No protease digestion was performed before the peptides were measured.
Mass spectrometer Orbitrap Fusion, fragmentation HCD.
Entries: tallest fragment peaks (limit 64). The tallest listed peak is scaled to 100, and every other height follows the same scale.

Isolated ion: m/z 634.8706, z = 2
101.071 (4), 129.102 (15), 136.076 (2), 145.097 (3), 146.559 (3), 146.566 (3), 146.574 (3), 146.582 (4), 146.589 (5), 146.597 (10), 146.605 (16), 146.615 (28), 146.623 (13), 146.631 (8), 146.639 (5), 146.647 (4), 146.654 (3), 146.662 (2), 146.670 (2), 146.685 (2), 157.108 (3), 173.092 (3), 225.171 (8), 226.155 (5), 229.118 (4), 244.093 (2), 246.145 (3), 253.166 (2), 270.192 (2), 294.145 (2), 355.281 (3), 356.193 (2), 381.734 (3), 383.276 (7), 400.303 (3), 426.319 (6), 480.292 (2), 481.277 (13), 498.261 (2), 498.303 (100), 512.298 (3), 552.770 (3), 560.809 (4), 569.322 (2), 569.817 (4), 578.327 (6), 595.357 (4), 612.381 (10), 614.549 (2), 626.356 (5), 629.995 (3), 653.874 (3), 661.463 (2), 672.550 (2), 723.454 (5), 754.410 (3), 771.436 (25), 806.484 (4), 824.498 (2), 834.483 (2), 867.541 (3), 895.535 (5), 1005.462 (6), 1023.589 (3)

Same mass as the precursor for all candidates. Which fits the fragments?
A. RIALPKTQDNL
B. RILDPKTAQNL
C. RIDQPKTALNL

B = RILDPKTAQNL. Count of matched b and y ions: 5 for A, 12 for B and 5 for C.

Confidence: confident, 99%
Annotated peaks: 101.071 = imm Q, 145.097 = internal-TA-CO, 173.092 = internal-TA, 226.155 = internal-PK, 229.118 = y2-NH3+, 246.145 = y2+, 253.166 = b2-NH3+, 270.192 = b2+, 355.281 = a3+, 356.193 = y3-H2O+, 383.276 = b3+, 480.292 = b4-H2O+, 481.277 = b4-NH3+, 498.303 = b4+, 512.298 = b9++, 560.809 = b10-NH3++, 569.322 = b10++, 578.327 = b5-NH3+, 595.357 = b5+, 626.356 = parent-NH3++, 723.454 = b6+, 754.410 = y7-NH3+, 771.436 = y7+, 806.484 = b7-H2O+, 824.498 = b7+, 867.541 = a8+, 895.535 = b8+, 1023.589 = b9+